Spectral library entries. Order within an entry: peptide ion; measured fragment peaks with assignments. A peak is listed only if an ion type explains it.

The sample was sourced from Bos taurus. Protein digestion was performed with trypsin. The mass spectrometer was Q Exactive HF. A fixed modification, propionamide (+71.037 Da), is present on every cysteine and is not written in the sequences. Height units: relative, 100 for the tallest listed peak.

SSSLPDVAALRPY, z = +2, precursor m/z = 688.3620
- "136.076","10" [imm. Y]
- "175.071","9" [b2]
- "244.093","57" [b3-H2O]
- "262.103","17" [b3]
- "279.134","11" [y2]
- "312.155","11" [PDV internal]
- "357.175","13" [b4-H2O]
- "501.274","16" [y9++]
- "548.314","6" [y4]
- "619.350","16" [y5]
- "690.396","22" [y6]
- "789.464","22" [y7]
- "904.492","11" [y8]
- "1001.539","100" [y9]
Assignment confidence: very strong, 99%

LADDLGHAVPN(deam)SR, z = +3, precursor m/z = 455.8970
- "110.071","26" [imm. H]
- "157.133","48" [a2]
- "175.119","39" [y1]
- "185.129","32" [b2]
- "262.152","100" [y2]
- "391.197","18" [y7++]
- "474.230","50" [y4]
- "626.799","30" [y12++]
- "644.337","22" [y6]
Assignment confidence: very strong, 99%

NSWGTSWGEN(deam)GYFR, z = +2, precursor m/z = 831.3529
- "120.081","17" [imm. F]
- "159.091","100" [imm. W]
- "175.118","20" [y1]
- "202.082","15" [b2]
- "388.161","26" [b3]
- "542.275","62" [y4]
- "657.297","28" [y5]
- "843.359","85" [y7]
- "1029.440","58" [y8]
- "1116.466","37" [y9]
- "1217.527","31" [y10]
- "1257.527","18" [y11-NH3]
- "1274.541","65" [y11]
Assignment confidence: very strong, 99%

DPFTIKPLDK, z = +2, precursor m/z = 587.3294
- "84.081","17" [imm. K-NH3]
- "86.097","28" [imm. L/I]
- "120.081","85" [imm. F]
- "129.102","37" [y1-H2O]
- "130.086","19" [y1-NH3]
- "147.113","35" [y1]
- "185.092","58" [a2]
- "201.124","6" [LD-CO internal]
- "213.087","45" [b2]
- "217.133","29" [PF-CO internal]
- "221.128","4" [FT-CO internal]
- "229.119","3" [LD internal]
- "231.113","3" [FT-H2O internal]
- "242.186","6" [IK internal]
- "244.130","3" [y2-H2O]
- "245.129","22" [PF internal]
- "249.123","6" [FT internal]
- "262.139","26" [y2]
- "326.171","7" [PLD internal]
- "328.164","9" [PFT-H2O internal]
- "342.145","12" [b3-H2O]
- "346.176","16" [PFT internal]
- "360.155","24" [b3]
- "375.224","3" [y3]
- "398.753","5" [y7-H2O++]
- "407.754","8" [y7++]
- "433.205","3" [a4]
- "443.192","23" [b4-H2O]
- "454.266","16" [y4-H2O]
- "459.258","4" [PFTI internal]
- "461.202","19" [b4]
- "472.277","94" [y4]
- "481.289","24" [y8++]
- "520.811","37" [y9-H2O++]
- "529.815","100" [y9++]
- "556.275","12" [b5-H2O]
- "574.286","5" [b5]
- "578.320","15" [prec-H2O++]
- "582.358","6" [y5-H2O]
- "600.371","33" [y5]
- "713.456","28" [y6]
- "796.492","5" [y7-H2O]
- "797.482","4" [y7-NH3]
- "814.501","62" [y7]
- "912.512","6" [b8]
- "943.556","3" [y8-H2O]
- "961.569","28" [y8]
- "1027.542","4" [b9]
Assignment confidence: very strong, 99%

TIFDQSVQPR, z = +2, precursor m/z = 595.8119
- "84.045","3" [imm. Q-NH3]
- "86.097","26" [imm. L/I]
- "88.039","1" [imm. D]
- "101.071","11" [imm. Q]
- "120.081","19" [imm. F]
- "175.119","5" [y1]
- "187.110","8" [SV internal]
- "187.144","100" [a2]
- "197.128","1" [b2-H2O]
- "215.139","29" [b2]
- "216.098","1" [QS internal]
- "233.165","2" [IF-CO internal]
- "235.107","2" [FD-CO internal]
- "255.145","2" [y2-NH3]
- "261.162","1" [IF internal]
- "263.103","5" [FD internal]
- "272.172","19" [y2]
- "348.693","3" [y6-H2O++]
- "357.699","1" [y6++]
- "362.207","1" [b3]
- "391.161","3" [FDQ internal]
- "400.231","8" [y3]
- "478.193","1" [FDQS internal]
- "499.300","8" [y4]
- "586.331","15" [y5]
- "696.378","3" [y6-H2O]
- "697.366","6" [y6-NH3]
- "714.389","18" [y6]
- "829.414","18" [y7]
- "958.468","2" [y8-H2O]
- "976.483","42" [y8]
Assignment confidence: very strong, 99%